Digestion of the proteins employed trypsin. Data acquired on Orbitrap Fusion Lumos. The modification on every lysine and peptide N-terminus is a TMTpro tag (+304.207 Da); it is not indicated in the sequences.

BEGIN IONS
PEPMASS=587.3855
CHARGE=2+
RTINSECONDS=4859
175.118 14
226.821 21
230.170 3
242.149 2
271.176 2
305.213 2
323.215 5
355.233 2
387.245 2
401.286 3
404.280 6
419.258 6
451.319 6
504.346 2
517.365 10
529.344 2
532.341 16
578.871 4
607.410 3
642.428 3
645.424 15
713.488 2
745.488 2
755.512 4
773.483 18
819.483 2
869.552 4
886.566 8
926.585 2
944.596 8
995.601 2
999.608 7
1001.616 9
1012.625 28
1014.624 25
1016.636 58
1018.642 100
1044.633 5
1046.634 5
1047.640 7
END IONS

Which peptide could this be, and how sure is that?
{"NIIQLLR": "99%"}

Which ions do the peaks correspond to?
y1+ 175.118
y3+ 401.286
y4+ 529.344
y5+ 642.428
y6+ 755.512
b1+ 419.258
b2+ 532.341
b3+ 645.424
b4+ 773.483
b5+ 886.566
y2-NH3+ 271.176
a2+ 504.346
a4+ 745.488
precursor-NH3++ 578.871
internal IIQ 355.233
intact tag 305.213

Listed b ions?
b1, b2, b3, b4 and b5.